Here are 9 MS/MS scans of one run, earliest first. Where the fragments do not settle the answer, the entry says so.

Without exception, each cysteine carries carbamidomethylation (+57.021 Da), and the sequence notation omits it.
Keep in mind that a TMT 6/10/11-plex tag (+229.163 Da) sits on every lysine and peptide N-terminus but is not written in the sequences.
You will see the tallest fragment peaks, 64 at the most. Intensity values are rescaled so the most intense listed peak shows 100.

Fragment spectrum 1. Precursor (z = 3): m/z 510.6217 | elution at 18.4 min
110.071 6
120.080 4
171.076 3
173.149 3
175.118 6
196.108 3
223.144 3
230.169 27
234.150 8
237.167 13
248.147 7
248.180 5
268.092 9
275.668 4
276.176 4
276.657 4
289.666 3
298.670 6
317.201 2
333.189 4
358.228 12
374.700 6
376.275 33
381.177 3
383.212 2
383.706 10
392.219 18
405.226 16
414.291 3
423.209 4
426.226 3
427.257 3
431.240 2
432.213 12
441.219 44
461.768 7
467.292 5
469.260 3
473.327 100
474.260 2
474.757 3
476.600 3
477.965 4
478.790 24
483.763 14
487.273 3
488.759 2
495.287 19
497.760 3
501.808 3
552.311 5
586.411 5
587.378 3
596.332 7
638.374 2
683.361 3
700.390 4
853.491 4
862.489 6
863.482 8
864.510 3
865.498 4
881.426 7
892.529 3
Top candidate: unknown

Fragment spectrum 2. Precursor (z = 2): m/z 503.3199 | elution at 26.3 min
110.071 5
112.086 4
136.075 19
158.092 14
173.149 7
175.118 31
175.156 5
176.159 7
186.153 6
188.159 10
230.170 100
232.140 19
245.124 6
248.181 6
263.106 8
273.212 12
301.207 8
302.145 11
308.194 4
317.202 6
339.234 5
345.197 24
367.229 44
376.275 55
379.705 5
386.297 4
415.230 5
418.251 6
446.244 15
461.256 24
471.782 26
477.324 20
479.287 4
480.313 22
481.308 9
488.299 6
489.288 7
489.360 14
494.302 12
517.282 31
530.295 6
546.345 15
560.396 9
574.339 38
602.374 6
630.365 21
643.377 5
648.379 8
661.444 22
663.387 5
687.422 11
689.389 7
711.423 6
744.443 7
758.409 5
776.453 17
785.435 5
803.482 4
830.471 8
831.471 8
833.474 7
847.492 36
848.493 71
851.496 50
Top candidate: not identified

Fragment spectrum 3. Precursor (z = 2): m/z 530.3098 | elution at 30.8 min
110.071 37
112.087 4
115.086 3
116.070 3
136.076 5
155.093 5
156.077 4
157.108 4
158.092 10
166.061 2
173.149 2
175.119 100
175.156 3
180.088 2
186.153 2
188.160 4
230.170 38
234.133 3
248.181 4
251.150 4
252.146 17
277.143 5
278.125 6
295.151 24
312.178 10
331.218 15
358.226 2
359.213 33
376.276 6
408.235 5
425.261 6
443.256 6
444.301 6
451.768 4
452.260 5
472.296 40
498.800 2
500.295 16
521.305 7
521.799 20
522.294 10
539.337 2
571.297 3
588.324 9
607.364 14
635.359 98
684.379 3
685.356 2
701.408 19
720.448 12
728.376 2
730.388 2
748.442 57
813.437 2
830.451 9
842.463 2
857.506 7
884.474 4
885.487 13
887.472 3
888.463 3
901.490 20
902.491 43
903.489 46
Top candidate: not identified

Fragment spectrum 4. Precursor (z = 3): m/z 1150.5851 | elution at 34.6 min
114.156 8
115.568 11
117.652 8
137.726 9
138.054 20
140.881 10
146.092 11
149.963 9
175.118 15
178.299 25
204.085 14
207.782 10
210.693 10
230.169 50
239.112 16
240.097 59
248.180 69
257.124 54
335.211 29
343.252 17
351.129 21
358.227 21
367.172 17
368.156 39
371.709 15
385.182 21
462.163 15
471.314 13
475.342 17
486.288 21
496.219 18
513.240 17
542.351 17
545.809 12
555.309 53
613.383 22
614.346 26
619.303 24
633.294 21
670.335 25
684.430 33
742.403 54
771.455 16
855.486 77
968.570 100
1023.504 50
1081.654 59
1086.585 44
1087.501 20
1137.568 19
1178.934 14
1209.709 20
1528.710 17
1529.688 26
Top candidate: no reliable match

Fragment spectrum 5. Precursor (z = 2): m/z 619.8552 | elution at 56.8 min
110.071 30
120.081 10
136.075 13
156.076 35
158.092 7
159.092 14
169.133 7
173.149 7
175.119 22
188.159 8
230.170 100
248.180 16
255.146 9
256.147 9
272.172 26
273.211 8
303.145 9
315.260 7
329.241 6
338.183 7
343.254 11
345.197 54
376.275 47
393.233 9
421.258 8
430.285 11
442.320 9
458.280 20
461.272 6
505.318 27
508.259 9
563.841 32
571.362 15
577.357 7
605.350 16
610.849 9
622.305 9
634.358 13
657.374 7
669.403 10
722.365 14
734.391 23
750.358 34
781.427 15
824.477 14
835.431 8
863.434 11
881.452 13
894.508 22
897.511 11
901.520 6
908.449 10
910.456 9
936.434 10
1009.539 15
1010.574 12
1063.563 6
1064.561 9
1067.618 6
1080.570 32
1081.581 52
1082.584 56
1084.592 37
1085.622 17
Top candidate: unidentified

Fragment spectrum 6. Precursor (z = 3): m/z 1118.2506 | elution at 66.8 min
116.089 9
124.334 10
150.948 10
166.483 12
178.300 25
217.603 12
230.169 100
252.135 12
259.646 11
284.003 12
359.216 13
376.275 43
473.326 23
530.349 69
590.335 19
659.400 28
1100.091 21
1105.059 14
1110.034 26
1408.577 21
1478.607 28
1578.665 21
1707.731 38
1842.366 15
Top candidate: no confident match

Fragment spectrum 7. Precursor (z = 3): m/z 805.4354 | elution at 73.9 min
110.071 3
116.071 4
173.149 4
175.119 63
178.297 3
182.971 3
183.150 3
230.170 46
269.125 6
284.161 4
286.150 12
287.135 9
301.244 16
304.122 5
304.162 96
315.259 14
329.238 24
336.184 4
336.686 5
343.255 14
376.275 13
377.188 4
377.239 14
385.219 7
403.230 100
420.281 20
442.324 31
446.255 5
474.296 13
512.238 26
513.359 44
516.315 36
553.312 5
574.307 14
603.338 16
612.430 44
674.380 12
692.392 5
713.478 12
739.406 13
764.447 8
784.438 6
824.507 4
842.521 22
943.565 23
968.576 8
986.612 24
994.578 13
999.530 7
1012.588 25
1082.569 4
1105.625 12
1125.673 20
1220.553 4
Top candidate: not identified

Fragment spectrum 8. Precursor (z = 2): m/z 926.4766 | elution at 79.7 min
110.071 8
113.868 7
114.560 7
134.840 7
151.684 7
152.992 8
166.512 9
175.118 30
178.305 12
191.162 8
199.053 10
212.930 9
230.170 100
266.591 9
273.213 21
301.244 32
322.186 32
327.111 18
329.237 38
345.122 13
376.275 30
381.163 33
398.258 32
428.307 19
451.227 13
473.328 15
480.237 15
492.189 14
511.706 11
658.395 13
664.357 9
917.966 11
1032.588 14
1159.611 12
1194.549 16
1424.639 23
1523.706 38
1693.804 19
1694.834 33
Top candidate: VVTENCNLLEEFR
Assignment confidence: probable, 95%
Peak assignments:
ion	m/z
y1	175.118
tag ion	230.170
a1	301.244
y2	322.186
b1	329.237
b2	428.307
y3	451.227
b4	658.395
prec-17^2	917.966
y9	1194.549
y11	1424.639
y12	1523.706

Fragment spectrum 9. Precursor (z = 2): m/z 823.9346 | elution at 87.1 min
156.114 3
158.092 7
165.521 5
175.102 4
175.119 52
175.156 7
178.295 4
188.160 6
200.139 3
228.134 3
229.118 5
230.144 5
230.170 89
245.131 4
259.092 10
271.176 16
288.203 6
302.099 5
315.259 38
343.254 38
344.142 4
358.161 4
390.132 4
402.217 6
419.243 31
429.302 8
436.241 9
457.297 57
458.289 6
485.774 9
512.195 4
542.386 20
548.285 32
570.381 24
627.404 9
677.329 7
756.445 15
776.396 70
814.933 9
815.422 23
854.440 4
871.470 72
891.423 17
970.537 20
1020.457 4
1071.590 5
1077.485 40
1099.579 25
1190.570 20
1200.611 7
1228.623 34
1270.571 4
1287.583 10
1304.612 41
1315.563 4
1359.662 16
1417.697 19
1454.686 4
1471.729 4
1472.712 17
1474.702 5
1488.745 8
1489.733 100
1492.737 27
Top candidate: no reliable match

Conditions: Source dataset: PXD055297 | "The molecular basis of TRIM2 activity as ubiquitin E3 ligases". The study's record names Homo sapiens and Mus musculus. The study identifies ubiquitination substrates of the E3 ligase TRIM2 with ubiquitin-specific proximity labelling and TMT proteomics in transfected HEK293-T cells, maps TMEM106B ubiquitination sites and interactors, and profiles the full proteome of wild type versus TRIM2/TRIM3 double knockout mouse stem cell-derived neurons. Experimental condition: method: TMT isobaric labelling, high pH reversed-phase fractionation, nanoLC-MS/MS DDA; fraction: fraction 10. Digested with trypsin. Precursor fragmentation: HCD.